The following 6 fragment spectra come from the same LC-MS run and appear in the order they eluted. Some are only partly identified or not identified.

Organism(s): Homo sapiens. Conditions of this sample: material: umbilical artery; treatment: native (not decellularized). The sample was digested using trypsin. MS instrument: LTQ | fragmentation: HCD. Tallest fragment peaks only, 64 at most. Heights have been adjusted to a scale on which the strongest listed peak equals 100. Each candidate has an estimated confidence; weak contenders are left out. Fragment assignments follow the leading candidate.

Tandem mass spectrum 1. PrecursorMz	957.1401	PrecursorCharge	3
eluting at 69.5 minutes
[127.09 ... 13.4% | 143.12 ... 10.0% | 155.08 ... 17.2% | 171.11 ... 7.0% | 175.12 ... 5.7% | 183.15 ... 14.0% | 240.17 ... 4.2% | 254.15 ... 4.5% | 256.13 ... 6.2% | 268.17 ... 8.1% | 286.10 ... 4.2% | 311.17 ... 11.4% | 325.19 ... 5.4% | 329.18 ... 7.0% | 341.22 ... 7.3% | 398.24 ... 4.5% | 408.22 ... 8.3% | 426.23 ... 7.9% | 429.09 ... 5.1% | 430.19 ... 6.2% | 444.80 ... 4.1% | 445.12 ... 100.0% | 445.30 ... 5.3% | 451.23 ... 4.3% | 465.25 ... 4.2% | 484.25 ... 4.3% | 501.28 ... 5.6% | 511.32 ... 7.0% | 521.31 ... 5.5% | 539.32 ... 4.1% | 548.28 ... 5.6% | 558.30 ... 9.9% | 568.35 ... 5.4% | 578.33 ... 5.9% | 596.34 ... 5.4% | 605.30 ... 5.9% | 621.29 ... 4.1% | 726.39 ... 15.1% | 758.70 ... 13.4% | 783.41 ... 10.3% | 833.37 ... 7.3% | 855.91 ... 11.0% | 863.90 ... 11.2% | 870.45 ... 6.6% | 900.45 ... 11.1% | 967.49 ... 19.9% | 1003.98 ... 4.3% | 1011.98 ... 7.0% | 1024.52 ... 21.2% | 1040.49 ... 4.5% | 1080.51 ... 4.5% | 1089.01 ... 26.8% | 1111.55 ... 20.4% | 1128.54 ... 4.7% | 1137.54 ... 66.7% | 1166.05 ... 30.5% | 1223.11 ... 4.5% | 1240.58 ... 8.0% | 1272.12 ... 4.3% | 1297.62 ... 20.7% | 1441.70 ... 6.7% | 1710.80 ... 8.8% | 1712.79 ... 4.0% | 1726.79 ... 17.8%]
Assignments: 175.12 y(1), 501.28 y(5), 558.30 y(6), 726.39 y(8), 783.41 y(9), 870.45 y(10), 967.49 y(11), 484.25 y(11)^2+, 1024.52 y(12), 1111.55 y(13), 1240.58 y(14), 1297.62 y(15), 1710.80 y(19), 855.91 y(19)^2+, 1003.98 y(23)^2+, 1089.01 y(25)^2+, 1137.54 y(26)^2+, 1166.05 y(27)^2+, 171.11 b(2), 329.18 b(4), 426.23 b(5), 539.32 b(6), 596.34 b(7), 1128.54 y(26)-18^2+, 254.15 b(3)-18, 311.17 b(4)-18, 408.22 b(5)-18, 521.31 b(6)-18, 578.33 b(7)-18, 143.12 a(2), 398.24 a(5), 511.32 a(6), 568.35 a(7), 155.08 GP internal, 256.13 TGP internal, 268.17 GPI internal, 286.10 P(+15.99)GD internal, 325.19 GPIG internal, 430.19 DKGE internal
Interpretation: GLTGPIGPP(+15.99)GPAGAP(+15.99)GDKGESGPSGPAGPTGAR (prob. 0.50); GLTGPIGPPGP(+15.99)AGAP(+15.99)GDKGESGPSGPAGPTGAR (prob. 0.25); none of these (prob. 0.25)
These differ only in where the modification sits.

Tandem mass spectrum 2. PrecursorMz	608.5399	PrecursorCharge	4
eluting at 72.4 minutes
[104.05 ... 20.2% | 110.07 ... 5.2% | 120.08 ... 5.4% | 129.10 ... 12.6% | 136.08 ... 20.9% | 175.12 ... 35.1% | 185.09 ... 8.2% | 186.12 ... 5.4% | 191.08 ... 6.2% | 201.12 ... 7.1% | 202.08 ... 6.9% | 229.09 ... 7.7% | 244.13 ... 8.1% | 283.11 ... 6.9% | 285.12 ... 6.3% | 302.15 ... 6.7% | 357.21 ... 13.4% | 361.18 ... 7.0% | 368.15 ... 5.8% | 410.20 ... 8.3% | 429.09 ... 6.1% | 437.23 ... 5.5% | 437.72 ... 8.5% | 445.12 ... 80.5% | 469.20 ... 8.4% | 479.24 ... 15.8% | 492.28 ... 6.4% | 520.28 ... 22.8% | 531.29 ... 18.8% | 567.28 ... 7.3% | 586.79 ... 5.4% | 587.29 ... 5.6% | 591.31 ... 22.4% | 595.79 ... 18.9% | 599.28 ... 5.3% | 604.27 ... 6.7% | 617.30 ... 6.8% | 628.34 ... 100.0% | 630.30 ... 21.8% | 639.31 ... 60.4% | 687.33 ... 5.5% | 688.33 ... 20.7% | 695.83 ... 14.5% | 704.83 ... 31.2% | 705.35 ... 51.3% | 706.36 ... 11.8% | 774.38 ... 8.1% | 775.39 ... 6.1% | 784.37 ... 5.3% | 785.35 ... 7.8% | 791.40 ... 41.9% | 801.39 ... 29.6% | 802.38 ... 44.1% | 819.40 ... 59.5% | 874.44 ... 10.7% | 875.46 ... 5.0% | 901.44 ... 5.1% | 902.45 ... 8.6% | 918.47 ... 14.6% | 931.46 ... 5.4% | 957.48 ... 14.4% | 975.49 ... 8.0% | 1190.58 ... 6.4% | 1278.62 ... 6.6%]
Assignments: none
Interpretation: none found

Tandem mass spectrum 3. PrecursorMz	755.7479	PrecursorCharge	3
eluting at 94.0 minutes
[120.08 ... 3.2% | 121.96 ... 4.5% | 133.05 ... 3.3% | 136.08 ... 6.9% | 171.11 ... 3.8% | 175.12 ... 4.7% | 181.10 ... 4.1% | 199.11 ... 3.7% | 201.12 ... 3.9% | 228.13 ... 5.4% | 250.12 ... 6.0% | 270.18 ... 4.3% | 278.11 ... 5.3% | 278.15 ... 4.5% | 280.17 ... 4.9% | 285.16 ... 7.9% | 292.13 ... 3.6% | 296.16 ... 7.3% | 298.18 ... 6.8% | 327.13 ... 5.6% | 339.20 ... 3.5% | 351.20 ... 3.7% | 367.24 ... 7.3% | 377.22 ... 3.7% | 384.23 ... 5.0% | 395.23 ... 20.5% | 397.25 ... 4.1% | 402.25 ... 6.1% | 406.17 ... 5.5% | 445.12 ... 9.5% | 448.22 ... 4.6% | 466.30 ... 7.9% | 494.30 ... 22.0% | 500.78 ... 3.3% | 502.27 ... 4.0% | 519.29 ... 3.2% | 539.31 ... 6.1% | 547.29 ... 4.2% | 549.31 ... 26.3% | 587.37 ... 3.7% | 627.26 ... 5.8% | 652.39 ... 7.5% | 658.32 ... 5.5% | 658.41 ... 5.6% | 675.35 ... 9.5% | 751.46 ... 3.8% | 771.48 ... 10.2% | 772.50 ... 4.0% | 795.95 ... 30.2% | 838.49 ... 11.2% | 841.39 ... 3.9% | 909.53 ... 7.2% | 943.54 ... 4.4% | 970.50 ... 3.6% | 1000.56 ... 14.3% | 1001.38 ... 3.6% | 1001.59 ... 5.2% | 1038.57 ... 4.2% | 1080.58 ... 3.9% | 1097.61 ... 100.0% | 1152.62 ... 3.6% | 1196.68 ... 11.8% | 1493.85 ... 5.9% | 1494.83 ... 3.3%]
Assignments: 175.12 y(1), 402.25 y(3), 587.37 y(4), 658.41 y(5), 771.48 y(6), 943.54 y(8), 1000.56 y(9), 500.78 y(9)^2+, 1097.61 y(10), 549.31 y(10)^2+, 1196.68 y(11), 1493.85 y(14), 795.95 y(15)^2+, 270.18 b(3), 384.23 b(4), 547.29 b(5), 675.35 b(6), 970.50 b(9), 1080.58 y(10)-17, 658.32 b(6)-17, 519.29 a(5), 171.11 GI internal, 181.10 PT-18 internal, 199.11 PT internal, 201.12 TV internal, 228.13 IN internal, 250.12 NY-28 internal, 278.11 NY internal, 278.15 PPT-18 internal, 280.17 PTV-18 internal, 285.16 GIN internal, 292.13 YQ internal, 296.16 PPT internal, 298.18 PTV internal, 327.13 PGGD internal, 395.23 PPTV internal, 397.25 PTVV internal, 406.17 NYQ internal, 448.22 GINY internal, 494.30 PPTVV internal, 136.08 Imm-Y
Interpretation: VGINYQPPTVVPGGDLAK(+57.02)VQR (prob. 0.90)
Theoretical neutral mass: 2264.2277 Da

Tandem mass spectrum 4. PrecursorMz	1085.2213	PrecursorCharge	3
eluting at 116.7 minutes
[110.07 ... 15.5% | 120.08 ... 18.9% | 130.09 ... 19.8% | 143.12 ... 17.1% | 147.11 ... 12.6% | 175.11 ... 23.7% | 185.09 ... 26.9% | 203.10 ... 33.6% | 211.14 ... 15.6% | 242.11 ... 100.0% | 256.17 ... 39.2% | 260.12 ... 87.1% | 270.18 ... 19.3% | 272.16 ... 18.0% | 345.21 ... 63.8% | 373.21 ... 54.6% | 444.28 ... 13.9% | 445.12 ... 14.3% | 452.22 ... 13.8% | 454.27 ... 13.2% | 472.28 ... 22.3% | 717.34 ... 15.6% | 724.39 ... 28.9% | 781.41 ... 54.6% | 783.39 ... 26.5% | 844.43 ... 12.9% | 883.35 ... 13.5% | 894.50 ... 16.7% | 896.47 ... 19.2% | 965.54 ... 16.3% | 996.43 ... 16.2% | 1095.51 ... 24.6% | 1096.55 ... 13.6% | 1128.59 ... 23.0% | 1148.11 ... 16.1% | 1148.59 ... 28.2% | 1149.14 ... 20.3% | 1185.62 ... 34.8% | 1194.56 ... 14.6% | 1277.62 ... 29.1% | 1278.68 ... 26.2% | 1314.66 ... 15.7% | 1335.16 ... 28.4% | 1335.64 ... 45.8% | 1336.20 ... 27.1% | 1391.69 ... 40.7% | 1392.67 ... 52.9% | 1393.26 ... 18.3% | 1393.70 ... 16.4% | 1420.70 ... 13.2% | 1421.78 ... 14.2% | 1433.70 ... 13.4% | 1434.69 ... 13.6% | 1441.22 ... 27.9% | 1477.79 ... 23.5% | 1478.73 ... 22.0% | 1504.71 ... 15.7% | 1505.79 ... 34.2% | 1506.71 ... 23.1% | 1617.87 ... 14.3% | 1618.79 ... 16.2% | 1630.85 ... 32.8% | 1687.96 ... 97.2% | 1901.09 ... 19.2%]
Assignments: 781.41 y(6), 894.50 y(7), 965.54 y(8), 1128.59 y(9), 1185.62 y(10), 1314.66 y(11), 1277.62 y(23)^2+, 1391.69 y(25)^2+, 1441.22 y(26)^2+, 203.10 b(2), 260.12 b(3), 373.21 b(4), 472.28 b(5), 185.09 b(2)-18, 242.11 b(3)-18, 454.27 b(5)-18, 1335.64 b(14)-18, 175.11 a(2), 345.21 a(4), 444.28 a(5), 211.14 PI internal, 270.18 GIV internal, 272.16 TGI internal, 452.22 VTHN internal, 110.07 Imm-H
Interpretation: TTGIVLDSGDGVTHNVPIYEGYALPH(+57.02)AIMR (prob. 0.35); none of these (prob. 0.65)

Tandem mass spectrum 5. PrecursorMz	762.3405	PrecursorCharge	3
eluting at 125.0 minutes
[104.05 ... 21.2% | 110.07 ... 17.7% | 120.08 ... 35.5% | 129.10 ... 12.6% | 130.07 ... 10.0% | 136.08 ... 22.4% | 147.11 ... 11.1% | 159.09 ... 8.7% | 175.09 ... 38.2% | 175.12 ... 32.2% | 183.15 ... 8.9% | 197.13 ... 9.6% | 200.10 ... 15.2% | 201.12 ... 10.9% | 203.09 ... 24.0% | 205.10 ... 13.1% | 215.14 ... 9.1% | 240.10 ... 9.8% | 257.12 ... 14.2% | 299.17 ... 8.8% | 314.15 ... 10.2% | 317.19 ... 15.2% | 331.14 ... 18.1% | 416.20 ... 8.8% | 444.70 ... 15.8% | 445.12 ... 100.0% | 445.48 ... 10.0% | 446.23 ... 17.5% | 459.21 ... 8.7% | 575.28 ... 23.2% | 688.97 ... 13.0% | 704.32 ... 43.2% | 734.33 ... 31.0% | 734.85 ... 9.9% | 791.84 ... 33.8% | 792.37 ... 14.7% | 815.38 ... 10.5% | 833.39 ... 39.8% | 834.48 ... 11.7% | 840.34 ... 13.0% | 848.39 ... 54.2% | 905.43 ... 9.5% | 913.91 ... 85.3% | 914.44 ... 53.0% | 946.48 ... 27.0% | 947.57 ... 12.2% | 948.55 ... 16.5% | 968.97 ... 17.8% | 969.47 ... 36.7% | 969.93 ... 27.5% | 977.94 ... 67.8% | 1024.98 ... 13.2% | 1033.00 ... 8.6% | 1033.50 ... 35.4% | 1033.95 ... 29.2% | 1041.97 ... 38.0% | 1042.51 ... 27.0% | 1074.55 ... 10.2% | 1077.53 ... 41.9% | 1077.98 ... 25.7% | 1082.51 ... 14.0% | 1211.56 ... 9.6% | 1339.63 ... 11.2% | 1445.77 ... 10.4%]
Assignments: 175.12 y(1), 317.19 y(3), 446.23 y(4), 575.28 y(5), 704.32 y(6), 734.33 y(12)^2+, 791.84 y(13)^2+, 848.39 y(14)^2+, 913.91 y(15)^2+, 977.94 y(16)^2+, 1041.97 y(17)^2+, 203.09 b(2), 331.14 b(3), 175.09 a(2), 104.05 Imm-M
Interpretation: MAQQMLDLEEQLEEEEAAR + a sodium ion in place of a proton (+21.982 Da) (site open) (prob. 0.90)

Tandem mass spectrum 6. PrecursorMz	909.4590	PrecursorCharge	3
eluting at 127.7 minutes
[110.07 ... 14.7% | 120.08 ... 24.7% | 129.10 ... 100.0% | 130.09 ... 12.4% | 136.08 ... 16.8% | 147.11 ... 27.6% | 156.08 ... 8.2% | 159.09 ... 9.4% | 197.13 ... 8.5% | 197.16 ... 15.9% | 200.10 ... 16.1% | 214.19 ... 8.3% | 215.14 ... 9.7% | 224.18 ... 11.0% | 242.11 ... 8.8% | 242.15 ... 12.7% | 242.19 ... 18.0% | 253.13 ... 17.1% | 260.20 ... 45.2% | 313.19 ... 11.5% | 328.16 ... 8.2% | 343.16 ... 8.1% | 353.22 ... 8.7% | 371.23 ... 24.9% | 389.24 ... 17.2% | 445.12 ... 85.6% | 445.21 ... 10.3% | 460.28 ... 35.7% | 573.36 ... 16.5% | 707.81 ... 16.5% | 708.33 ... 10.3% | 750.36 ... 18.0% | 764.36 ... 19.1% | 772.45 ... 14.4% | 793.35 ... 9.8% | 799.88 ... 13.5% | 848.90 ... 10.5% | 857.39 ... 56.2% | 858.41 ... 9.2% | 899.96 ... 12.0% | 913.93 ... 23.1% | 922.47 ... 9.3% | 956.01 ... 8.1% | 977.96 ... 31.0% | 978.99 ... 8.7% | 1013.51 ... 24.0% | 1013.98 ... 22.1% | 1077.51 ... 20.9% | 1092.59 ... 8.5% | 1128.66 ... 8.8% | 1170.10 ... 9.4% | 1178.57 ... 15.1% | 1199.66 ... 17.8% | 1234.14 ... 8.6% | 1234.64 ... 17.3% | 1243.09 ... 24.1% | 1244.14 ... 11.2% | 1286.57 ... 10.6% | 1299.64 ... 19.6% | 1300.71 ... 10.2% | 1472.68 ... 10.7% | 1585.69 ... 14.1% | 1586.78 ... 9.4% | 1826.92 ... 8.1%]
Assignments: 147.11 y(1), 260.20 y(2), 389.24 y(3), 460.28 y(4), 573.36 y(5), 772.45 y(7), 1199.66 y(11), 956.01 y(16)^2+, 1013.51 y(17)^2+, 1178.57 y(21)^2+, 1243.09 y(22)^2+, 1299.64 y(23)^2+, 242.19 b(2), 371.23 b(3), 1286.57 b(11), 707.81 b(12)^2+, 764.36 b(13)^2+, 799.88 b(14)^2+, 857.39 b(15)^2+, 913.93 b(16)^2+, 977.96 b(17)^2+, 1077.51 b(19)^2+, 129.10 y(1)-18, 130.09 y(1)-17, 224.18 b(2)-18, 353.22 b(3)-18, 214.19 a(2), 200.10 QA internal, 242.15 QI internal, 313.19 QIA internal, 328.16 QAQ internal, 110.07 Imm-H, 120.08 Imm-F
Interpretation: KLEGDASDFH(+57.02)EQIADLQAQIAELK (prob. 0.60); KLEGDASDFHE(+57.02)QIADLQAQIAELK (prob. 0.10); none of these (prob. 0.30)
These differ only in where the modification sits.